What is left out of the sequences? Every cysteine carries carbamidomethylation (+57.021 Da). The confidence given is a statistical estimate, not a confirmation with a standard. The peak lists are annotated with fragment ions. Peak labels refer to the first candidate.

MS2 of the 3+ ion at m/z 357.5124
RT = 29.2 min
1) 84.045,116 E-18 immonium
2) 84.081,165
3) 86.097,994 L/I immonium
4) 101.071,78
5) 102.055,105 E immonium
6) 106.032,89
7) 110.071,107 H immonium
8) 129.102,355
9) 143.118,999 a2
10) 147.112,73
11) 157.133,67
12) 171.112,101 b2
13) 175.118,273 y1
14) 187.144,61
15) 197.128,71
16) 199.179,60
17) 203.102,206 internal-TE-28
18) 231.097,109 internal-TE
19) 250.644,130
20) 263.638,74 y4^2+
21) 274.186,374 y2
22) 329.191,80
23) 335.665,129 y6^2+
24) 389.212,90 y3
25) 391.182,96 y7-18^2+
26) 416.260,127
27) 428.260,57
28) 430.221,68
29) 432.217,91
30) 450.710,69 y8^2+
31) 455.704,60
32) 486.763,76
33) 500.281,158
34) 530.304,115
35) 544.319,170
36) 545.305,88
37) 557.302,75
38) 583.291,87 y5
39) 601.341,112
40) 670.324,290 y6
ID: GLTESGHDVR (confidence 99%)
Elemental formula: C43H71N15O17
Share of listed intensity explained: 64%
Backbone bonds with an ion: 7 of 9
Protein: Coenzyme A biosynthesis bifunctional protein CoaBC (coaBC, A0A9R0U847)
Protein positions: 16-25
Species: Amycolatopsis mediterranei

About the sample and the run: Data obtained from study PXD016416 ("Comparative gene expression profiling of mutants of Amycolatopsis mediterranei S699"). Source species: Amycolatopsis mediterranei S699. Recorded for this sample: material: cells. Cleavage enzyme: trypsin. MS/MS acquired on Q Exactive.